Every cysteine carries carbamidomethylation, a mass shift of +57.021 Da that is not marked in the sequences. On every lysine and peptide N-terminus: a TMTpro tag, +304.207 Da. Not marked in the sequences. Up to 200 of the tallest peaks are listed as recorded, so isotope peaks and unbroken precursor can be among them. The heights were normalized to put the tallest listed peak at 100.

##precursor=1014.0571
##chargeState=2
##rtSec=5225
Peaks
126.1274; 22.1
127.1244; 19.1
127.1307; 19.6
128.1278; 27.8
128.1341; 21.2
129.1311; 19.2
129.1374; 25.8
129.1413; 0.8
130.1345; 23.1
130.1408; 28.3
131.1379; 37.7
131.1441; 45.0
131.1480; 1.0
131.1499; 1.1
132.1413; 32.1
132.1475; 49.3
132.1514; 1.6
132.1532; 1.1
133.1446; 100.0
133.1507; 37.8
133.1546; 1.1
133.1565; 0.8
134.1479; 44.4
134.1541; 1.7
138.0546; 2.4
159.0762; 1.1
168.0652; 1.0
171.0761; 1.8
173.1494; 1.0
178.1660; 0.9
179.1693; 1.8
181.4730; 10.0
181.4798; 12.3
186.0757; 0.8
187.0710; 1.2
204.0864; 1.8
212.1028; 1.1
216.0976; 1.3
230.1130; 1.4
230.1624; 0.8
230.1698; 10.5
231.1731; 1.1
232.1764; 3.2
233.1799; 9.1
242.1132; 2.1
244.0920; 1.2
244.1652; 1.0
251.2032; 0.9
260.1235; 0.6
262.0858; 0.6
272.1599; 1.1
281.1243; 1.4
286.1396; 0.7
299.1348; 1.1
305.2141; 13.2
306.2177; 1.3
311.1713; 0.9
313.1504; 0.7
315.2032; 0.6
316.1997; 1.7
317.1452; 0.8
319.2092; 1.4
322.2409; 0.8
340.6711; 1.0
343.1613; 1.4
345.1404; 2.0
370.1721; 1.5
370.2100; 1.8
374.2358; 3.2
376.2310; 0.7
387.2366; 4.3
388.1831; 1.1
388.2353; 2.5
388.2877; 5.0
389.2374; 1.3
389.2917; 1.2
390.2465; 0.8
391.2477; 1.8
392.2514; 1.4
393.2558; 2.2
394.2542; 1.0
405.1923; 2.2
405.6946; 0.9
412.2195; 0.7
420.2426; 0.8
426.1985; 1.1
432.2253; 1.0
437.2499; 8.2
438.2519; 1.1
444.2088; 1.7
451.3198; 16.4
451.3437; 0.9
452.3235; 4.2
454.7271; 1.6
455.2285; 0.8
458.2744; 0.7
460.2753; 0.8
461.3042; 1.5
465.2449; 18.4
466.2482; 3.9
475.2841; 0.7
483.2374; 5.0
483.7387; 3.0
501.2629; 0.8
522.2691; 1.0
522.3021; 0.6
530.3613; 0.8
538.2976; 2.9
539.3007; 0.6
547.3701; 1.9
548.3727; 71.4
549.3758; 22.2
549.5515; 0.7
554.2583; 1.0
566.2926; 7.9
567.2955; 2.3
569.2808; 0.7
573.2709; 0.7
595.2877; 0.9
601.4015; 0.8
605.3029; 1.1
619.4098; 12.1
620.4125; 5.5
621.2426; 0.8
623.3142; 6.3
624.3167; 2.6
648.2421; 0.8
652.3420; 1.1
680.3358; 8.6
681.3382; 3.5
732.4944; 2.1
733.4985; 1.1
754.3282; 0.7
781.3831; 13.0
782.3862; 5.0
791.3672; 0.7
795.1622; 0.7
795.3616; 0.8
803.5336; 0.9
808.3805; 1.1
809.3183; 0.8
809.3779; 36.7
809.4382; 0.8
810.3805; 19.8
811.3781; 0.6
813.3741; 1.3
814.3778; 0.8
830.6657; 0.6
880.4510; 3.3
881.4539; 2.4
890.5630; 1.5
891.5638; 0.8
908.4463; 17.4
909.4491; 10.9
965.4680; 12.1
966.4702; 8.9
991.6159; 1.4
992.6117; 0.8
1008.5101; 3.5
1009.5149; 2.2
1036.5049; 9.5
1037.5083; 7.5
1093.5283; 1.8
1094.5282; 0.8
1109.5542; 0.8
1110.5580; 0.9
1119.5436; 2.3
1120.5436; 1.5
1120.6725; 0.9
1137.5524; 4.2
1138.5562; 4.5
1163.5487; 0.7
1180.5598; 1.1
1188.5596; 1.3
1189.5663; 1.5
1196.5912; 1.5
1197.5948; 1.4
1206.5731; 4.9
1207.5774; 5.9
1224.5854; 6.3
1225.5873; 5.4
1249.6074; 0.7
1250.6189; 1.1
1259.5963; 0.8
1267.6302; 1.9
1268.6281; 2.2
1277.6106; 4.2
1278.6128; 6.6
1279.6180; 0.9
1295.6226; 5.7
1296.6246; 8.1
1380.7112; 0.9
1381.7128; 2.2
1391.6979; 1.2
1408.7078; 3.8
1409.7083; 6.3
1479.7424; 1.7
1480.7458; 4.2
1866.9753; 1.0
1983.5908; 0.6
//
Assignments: 451.32 = y1, 548.37 = y2, 619.41 = y3, 732.49 = y4, 803.53 = y5, 890.56 = y6, 991.62 = y7, 465.24 = b1, 566.29 = b2, 623.31 = b3, 680.34 = b4, 809.38 = b5, 908.45 = b6, 965.47 = b7, 1036.50 = b8, 1137.55 = b9, 1224.59 = b10, 1295.62 = b11, 1408.71 = b12, 1479.74 = b13, 530.36 = y2-H2O, 601.40 = y3-H2O, 605.30 = b3-H2O, 791.37 = b5-H2O, 1119.54 = b9-H2O, 1206.57 = b10-H2O, 1277.61 = b11-H2O, 437.25 = a1, 538.30 = a2, 652.34 = a4, 781.38 = a5, 880.45 = a6, 1008.51 = a8, 1109.55 = a9, 1196.59 = a10, 1267.63 = a11, 1380.71 = a12, 159.08 = int(TG), 187.07 = int(GE), 212.10 = int(GAT-H2O), 216.10 = int(TGG), 230.11 = int(GAT), 242.11 = int(ATS-H2O), 244.09 = int(GGE), 260.12 = int(ATS), 272.16 = int(SAL), 286.14 = int(GEV), 317.15 = int(GATS), 343.16 = int(GGEV), 345.14 = int(TGGE), 305.21 = intact tag, 126.13 = tag reporter, 127.12 = tag reporter, 127.13 = tag reporter, 128.13 = tag reporter, 128.13 = tag reporter, 129.13 = tag reporter, 129.14 = tag reporter, 129.14 = tag reporter, 130.13 = tag reporter, 130.14 = tag reporter, 131.14 = tag reporter, 131.14 = tag reporter, 131.15 = tag reporter, 131.15 = tag reporter, 132.14 = tag reporter, 132.15 = tag reporter, 132.15 = tag reporter, 132.15 = tag reporter, 133.14 = tag reporter, 133.15 = tag reporter, 133.15 = tag reporter, 133.16 = tag reporter, 134.15 = tag reporter, 134.15 = tag reporter, 306.22 = intact tag isotope, 438.25 = a1 isotope, 452.32 = y1 isotope, 466.25 = b1 isotope, 539.30 = a2 isotope, 549.38 = y2 isotope, 567.30 = b2 isotope, 620.41 = y3 isotope, 624.32 = b3 isotope, 681.34 = b4 isotope, 733.50 = y4 isotope, 782.39 = a5 isotope, 810.38 = b5 isotope, 811.38 = b5 2nd isotope, 881.45 = a6 isotope, 891.56 = y6 isotope, 909.45 = b6 isotope, 966.47 = b7 isotope, 992.61 = y7 isotope, 1009.51 = a8 isotope, 1037.51 = b8 isotope, 1110.56 = a9 isotope, 1120.54 = b9-H2O isotope, 1138.56 = b9 isotope, 1197.59 = a10 isotope, 1207.58 = b10-H2O isotope, 1225.59 = b10 isotope, 1268.63 = a11 isotope, 1278.61 = b11-H2O isotope, 1279.62 = b11-H2O 2nd isotope, 1296.62 = b11 isotope, 1409.71 = b12 isotope
Candidate peptides: {"CTGGEVGATSALAPK": "99%"}
Mods: only the fixed ones
Calculated monoisotopic mass: 2026.1014 Da
Error: -0.9 ppm
Share of listed intensity explained: 87%
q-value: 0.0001

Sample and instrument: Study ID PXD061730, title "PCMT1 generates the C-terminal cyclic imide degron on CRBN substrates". The study covers Homo sapiens and Mus musculus. Sample details: run type: fraction series; material: hippocampus; tmt channels: wild type and Crbn knockout mice (4 each); fraction: 7. Proteolysis was carried out with trypsin. Spectra were recorded on Orbitrap Eclipse using HCD fragmentation.